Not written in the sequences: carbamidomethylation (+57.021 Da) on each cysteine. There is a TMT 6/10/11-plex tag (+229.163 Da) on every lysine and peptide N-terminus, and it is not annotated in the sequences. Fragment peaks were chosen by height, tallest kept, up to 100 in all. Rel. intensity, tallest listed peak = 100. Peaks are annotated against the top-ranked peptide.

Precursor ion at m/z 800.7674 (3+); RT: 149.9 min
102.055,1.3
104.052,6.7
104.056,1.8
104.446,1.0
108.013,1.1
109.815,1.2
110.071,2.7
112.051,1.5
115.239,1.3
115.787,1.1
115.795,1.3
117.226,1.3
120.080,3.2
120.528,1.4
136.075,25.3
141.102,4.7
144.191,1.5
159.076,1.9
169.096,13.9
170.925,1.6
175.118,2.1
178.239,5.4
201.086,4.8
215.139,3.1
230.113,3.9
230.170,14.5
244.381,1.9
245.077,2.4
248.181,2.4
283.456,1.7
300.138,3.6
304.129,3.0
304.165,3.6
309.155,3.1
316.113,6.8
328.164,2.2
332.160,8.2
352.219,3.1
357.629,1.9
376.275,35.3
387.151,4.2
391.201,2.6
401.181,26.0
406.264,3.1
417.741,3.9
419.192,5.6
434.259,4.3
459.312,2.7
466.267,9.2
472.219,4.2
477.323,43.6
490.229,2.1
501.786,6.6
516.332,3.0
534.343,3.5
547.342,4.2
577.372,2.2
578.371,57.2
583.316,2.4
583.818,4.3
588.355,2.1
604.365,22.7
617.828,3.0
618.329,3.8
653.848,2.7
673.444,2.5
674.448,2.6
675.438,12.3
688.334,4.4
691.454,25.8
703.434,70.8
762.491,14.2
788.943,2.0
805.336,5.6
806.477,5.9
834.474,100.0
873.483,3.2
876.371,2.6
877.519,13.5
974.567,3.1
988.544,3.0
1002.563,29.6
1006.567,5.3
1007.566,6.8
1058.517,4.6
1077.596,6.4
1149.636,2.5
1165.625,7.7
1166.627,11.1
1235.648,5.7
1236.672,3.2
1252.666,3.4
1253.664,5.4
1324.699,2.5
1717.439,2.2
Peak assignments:
- E immonium, 102.055
- M immonium, 104.052
- F immonium, 120.080
- Y immonium, 136.075
- int PA-CO, 141.102
- int SA, 159.076
- int PA, 169.096
- int AE, 201.086
- int LT, 215.139
- int SAA, 230.113
- cleaved tag, 230.170
- int ED, 245.077
- int MPA, 300.138
- int AED, 316.113
- int PAY, 332.160
- y(1)+, 376.275
- int AAED, 387.151
- a(2)+, 406.264
- int PAYS, 419.192
- b(2)+, 434.259
- y(2)-H2O+, 459.312
- y(2)+, 477.323
- int PAYSA, 490.229
- b(3)+, 547.342
- y(3)+, 578.371
- b(4)+, 604.365
- y(4)-H2O+, 673.444
- a(5)+, 675.438
- y(4)+, 691.454
- b(5)+, 703.434
- y(5)+, 762.491
- a(6)+, 806.477
- b(6)+, 834.474
- y(6)+, 877.519
- a(8)+, 974.567
- y(7)-H2O+, 988.544
- b(8)+, 1002.563
- y(7)+, 1006.567
- y(8)+, 1077.596
- b(9)+, 1165.625
- b(9)+ 13C, 1166.627
- b(10)+, 1252.666
Leading candidate: GFLGVMPAYSAAEDALTTK
Reliability: almost certain, 99%
PTMs: only the fixed ones
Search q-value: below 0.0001
Protein match: Ketimine reductase mu-crystallin (CRYM, A0ABI7YTM2)
Location: 57-75
Observed mass: 2399.280 Da
Order taken from the database: G1-F2, P7-A8

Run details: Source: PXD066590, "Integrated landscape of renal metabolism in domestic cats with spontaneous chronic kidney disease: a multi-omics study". The sample under study is from Felis catus. Sample conditions: material: kidney medulla. Proteins were proteolysed with trypsin. These spectra were measured on Orbitrap Fusion Lumos.